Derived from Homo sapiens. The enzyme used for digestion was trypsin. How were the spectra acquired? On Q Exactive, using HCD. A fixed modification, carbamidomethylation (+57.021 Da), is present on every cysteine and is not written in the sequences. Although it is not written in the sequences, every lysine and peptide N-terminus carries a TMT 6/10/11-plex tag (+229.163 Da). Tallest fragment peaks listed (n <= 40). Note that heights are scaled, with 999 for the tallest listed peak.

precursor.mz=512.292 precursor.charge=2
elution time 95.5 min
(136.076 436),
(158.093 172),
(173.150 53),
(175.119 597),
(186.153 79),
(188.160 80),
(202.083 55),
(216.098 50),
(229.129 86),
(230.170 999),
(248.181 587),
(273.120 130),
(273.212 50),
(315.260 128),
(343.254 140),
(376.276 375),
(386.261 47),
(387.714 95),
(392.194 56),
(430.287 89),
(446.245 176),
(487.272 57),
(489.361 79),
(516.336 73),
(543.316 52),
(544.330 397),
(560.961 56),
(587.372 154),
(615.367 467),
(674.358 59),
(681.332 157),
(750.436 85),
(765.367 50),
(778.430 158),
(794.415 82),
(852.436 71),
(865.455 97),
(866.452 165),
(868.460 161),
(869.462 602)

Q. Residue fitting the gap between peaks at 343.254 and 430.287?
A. The spacing comes out at 87.033. That corresponds to serine (S), residue mass 87.032.

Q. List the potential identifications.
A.
1) LSNAYAR | 90%
2) ISNAYAR | 10%
The I/L forms fit the peaks equally well.

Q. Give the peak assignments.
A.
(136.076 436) [imm(Y)],
(158.093 172) [y1-NH3],
(173.150 53) [unknown],
(175.119 597) [y1],
(186.153 79) [unknown],
(188.160 80) [unknown],
(202.083 55) [unknown],
(216.098 50) [unknown],
(229.129 86) [y2-NH3],
(230.170 999) [whole tag],
(248.181 587) [unknown],
(273.120 130) [int. SNA],
(273.212 50) [unknown],
(315.260 128) [a1],
(343.254 140) [b1],
(376.276 375) [unknown],
(386.261 47) [unknown],
(387.714 95) [unknown],
(392.194 56) [y3-NH3],
(430.287 89) [b2],
(446.245 176) [unknown],
(487.272 57) [unknown],
(489.361 79) [unknown],
(516.336 73) [a3],
(543.316 52) [unknown],
(544.330 397) [b3],
(560.961 56) [unknown],
(587.372 154) [a4],
(615.367 467) [b4],
(674.358 59) [unknown],
(681.332 157) [y6],
(750.436 85) [a5],
(765.367 50) [unknown],
(778.430 158) [b5],
(794.415 82) [unknown],
(852.436 71) [unknown],
(865.455 97) [unknown],
(866.452 165) [unknown],
(868.460 161) [unknown],
(869.462 602) [unknown]

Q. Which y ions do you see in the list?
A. y1 and y6.

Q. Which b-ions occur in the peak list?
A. b1, b2, b3, b4 and b5.

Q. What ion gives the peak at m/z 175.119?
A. m/z 175.119 is due to y1, that is, the last residue (R), charge 1+.